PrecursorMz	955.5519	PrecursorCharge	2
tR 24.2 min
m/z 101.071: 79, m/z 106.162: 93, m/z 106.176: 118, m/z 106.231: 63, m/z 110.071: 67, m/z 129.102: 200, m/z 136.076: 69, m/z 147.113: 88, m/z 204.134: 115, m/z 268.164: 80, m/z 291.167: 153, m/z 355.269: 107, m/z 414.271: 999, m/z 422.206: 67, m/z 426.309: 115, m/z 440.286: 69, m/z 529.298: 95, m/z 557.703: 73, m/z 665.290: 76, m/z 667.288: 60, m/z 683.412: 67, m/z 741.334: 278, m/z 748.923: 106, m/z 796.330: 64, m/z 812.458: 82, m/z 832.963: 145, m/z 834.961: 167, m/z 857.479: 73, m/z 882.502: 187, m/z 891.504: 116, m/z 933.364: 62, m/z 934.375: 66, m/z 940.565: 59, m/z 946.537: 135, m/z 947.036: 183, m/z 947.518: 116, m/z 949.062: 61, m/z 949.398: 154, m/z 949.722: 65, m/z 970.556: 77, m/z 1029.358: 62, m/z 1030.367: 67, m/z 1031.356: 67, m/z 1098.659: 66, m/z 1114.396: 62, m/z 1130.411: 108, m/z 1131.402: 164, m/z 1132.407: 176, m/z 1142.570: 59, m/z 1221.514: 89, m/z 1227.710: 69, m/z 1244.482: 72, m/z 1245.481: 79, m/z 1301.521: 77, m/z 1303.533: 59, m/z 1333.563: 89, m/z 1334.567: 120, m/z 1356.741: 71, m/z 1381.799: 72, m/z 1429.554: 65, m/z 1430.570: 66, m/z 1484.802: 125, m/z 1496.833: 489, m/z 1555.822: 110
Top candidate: KLIAGAEEKLNTLDPAVK (prob. 99%)
PTMs: none; Chemical formula: C85H148N22O27; Theoretical neutral mass: 1909.0884 Da; Explained intensity: 53%; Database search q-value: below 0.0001; Measured neutral mass: 1909.089 Da
Annotation: y1-H2O 129.102, y1 147.113, int PAV 268.164, b3 355.269, y4 414.271, b4 426.309, y5 529.298, b7 683.412, b14²⁺ 748.923, b8 812.458, b16²⁺ 832.963, y16²⁺ 834.961, y8 857.479, b17²⁺ 882.502, y17²⁺ 891.504, precursor-H2O²⁺ 946.537, precursor-NH3²⁺ 947.036, y9 970.556, y10 1098.659, y11 1227.710, y12 1356.741, b13 1381.799, y14 1484.802, b14 1496.833, y15 1555.822

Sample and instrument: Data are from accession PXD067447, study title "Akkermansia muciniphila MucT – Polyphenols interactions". Sample source (organism): Akkermansia muciniphila ATCC BAA-835. Experimental condition: strain: MucT (ATCC BAA-835); material: cells; medium: basal medium; treatment: vehicle control; time: 21 h. Digestion of the proteins employed trypsin. The mass spectrometer used was Orbitrap Exploris 480, with HCD as the fragmentation method.